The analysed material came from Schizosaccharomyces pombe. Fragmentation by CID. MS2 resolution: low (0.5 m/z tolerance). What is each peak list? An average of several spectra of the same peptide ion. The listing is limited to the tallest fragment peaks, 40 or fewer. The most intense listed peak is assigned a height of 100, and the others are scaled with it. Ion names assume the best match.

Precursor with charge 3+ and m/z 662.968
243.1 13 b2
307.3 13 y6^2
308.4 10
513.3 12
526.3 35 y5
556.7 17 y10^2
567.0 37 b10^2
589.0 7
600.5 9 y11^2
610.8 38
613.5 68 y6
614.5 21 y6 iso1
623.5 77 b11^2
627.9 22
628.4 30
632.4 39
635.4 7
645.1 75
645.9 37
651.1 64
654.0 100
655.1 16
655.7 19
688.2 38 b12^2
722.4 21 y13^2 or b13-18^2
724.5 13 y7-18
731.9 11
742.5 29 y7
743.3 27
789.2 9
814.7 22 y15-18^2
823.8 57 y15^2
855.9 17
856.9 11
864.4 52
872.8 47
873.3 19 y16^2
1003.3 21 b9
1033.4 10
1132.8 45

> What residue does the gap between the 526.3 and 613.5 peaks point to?
Difference 87.2, in line with serine (S) (residue mass 87.0).

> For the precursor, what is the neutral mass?
Applying (m/z − 1.00728) × 3 yields 1985.882 Da.

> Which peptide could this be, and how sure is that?
NQVSDDESQELESPQGPK
How sure: 0.99